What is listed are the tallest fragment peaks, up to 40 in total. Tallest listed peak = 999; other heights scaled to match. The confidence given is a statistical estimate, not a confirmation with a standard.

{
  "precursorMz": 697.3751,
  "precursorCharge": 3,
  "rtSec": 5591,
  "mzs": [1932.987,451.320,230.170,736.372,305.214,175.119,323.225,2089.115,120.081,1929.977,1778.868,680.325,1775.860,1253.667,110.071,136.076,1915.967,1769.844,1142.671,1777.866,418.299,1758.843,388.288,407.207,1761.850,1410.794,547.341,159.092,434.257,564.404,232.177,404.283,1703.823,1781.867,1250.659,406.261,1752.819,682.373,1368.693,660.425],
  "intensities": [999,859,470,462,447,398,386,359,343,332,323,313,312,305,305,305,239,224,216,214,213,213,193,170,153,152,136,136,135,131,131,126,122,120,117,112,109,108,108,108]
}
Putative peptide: (+304.21)-MEDIK(+304.21)ESIETMR
Certainty: probable, 90%
PTMs: a TMTpro tag on the N-terminus and a TMTpro tag on K5 | Molecular formula: C76[13C]14H154N18[15N]4O29S2 | Precursor error: -0.5 ppm | Share of listed intensity explained: 18% | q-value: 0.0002 | Taxon: Mus musculus | Observed mass: 2089.103 Da | Order not fixed by the main ion series: M1-D3, I4-E6, S7-E9, T10-M11
Peak labels:
736.372: y6
305.214: tag ion
175.119: y1
680.325: b3
407.207: y3
1410.794: y9

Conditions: The sample was obtained from Mus musculus. Sample conditions: material: chondrocytes; extract: total protein (unenriched); fraction: 03. Digest: trypsin. Note that the instrument was Orbitrap Fusion Lumos.